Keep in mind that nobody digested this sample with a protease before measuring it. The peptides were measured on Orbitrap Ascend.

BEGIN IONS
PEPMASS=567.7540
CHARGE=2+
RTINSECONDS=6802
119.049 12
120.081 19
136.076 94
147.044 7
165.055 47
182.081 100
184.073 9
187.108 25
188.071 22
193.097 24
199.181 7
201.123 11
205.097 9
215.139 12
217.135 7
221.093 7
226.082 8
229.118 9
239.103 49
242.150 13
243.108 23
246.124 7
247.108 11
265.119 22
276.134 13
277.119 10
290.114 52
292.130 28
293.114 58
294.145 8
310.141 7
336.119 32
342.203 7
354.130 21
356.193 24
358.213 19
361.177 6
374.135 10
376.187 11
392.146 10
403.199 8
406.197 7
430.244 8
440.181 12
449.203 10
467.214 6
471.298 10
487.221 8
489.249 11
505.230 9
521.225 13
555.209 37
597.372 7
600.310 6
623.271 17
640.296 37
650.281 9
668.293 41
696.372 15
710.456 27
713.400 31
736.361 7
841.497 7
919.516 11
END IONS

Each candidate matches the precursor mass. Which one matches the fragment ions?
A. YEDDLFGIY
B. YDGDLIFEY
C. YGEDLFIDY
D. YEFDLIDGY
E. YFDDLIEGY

D = YEFDLIDGY. Matching the b and y ions to the spectrum gives 2 for A, 2 for B, 2 for C, 8 for D and 2 for E.

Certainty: secure, 99%
Labelled peaks: 182.081 y1 +Y | 239.103 y2 +G | 354.130 y3 +D | 467.214 y4 +I | 293.114 b2 +YE | 440.181 b3 +F | 555.209 b4 +D | 668.293 b5 +L | 221.093 y2-H2O | 336.119 y3-H2O | 449.203 y4-H2O | 650.281 b5-H2O | 265.119 a2 | 640.296 a5 | 201.123 internal DL-CO | 229.118 internal DL | 277.119 internal EF | 342.203 internal DLI | 374.135 internal EFD-H2O | 376.187 internal FDL | 392.146 internal EFD | 505.230 internal EFDL | 120.081 imm(F) | 136.076 imm(Y)